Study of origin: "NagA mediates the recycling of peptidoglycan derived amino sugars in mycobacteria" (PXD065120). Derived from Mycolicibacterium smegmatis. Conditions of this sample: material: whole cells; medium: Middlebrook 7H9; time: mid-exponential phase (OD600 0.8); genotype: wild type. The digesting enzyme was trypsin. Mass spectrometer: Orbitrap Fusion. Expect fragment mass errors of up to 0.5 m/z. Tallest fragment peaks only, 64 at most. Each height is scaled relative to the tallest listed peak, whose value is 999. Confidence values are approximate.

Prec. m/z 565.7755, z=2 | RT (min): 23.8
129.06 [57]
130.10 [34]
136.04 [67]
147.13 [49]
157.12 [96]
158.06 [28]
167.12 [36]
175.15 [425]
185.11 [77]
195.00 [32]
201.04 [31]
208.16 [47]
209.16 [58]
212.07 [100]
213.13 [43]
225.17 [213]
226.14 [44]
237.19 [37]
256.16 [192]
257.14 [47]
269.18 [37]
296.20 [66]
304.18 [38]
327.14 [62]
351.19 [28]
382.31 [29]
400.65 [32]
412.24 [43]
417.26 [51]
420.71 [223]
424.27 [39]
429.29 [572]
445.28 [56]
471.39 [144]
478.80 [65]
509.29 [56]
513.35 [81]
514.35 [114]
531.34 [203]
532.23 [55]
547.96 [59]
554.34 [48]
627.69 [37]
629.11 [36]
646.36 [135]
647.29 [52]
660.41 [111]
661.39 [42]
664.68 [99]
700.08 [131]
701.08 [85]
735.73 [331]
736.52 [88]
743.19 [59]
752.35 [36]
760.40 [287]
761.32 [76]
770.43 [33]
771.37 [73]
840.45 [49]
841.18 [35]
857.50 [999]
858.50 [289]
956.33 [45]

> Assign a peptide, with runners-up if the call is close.
1. SSVPNDNIER, probability 99%

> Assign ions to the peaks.
147.13 is a2; 157.12 is b2-H2O or y1-H2O; 175.15 is y1 or b2; 256.16 is b3-H2O; 304.18 is y2; 417.26 is y3; 429.29 is y7++; 513.35 is y4-H2O or y9-H2O++; 514.35 is y4-NH3; 531.34 is y4; 532.23 is y4 iso1; 646.36 is y5; 647.29 is y5 iso1; 760.40 is y6; 761.32 is y6 iso1; 840.45 is y7-NH3; 857.50 is y7; 858.50 is y7 iso1

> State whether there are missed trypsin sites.
The peptide contains none.